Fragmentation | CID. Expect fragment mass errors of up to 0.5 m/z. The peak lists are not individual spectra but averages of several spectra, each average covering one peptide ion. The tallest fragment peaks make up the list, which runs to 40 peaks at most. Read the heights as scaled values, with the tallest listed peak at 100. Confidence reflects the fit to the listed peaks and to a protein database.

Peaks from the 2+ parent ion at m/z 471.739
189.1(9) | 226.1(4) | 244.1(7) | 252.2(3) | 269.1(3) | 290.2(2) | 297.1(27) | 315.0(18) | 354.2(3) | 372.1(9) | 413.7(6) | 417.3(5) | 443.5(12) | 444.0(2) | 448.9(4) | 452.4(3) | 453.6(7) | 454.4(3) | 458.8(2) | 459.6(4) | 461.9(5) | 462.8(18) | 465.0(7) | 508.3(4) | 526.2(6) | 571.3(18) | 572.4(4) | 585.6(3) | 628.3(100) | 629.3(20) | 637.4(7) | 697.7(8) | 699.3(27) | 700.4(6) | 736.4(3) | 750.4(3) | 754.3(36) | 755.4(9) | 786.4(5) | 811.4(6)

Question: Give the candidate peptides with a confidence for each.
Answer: GVSAGPGPMGL (prob. 99%)

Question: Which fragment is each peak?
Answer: y2 189.1 | b3-H2O 226.1 | b3 244.1 | b4-H2O 297.1 | b4 315.0 | b5-H2O 354.2 | b5 372.1 | y4 417.3 | parent-H2O 2+ 462.8 | b7-H2O 508.3 | b7 526.2 | y6 571.3 | y6 13C 572.4 | y7 628.3 | y7 13C 629.3 | y8 699.3 | y8 13C 700.4 | b9-H2O 736.4 | b9 754.3 | b9 13C 755.4 | y9 786.4 | b10 811.4

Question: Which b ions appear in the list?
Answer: b3, b4, b5, b7, b9 and b10.

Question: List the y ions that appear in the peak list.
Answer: y2, y4, y6, y7, y8 and y9.